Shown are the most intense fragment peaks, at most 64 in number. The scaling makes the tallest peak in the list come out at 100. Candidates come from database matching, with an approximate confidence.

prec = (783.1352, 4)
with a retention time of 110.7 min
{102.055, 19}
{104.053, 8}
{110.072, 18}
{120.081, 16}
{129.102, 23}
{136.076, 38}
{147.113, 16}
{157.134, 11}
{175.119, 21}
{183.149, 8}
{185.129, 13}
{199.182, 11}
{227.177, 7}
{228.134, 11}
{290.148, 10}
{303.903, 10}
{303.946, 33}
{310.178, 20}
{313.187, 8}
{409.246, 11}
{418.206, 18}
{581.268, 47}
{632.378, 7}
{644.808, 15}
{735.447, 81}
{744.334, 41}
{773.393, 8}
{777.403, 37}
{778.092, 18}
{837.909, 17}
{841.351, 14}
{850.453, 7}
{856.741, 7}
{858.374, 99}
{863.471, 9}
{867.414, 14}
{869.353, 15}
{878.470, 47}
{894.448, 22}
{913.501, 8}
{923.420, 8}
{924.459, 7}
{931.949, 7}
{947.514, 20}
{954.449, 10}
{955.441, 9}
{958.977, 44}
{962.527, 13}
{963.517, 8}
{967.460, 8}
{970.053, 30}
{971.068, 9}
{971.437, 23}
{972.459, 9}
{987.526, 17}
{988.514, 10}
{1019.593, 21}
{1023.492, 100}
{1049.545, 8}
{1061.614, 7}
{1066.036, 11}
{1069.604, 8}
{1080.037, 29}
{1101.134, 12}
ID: LAQMC[Carbamidomethyl]GLHIVVHADELEELINYYQDR [99%]
Theoretical neutral mass: 3128.5059 Da
Mass error: +1.8 ppm
Precursor neutral mass: 3128.512 Da
Assignments: {"175.12": "y1", "290.15": "y2", "418.21": "y3", "581.27": "y4", "744.33": "y5", "858.37": "y6", "954.45": "y15^2", "185.13": "b2", "313.19": "b3", "773.39": "b14^2", "837.91": "b15^2", "894.45": "b16^2", "958.98": "b17^2", "1023.49": "b18^2", "1080.04": "b19^2", "841.35": "y6-NH3", "157.13": "a2", "199.18": "internal LI-CO", "227.18": "internal LI", "228.13": "internal IN", "102.06": "imm. E", "104.05": "imm. M", "110.07": "imm. H", "136.08": "imm. Y"}

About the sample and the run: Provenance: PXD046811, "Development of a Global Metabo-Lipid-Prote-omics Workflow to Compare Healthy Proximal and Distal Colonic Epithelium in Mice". This one is from Mus musculus. Sample conditions: genotype: wild type; health: healthy. Peptides were generated by digestion with trypsin. Acquisition details: instrument Q Exactive HF-X, fragmentation HCD.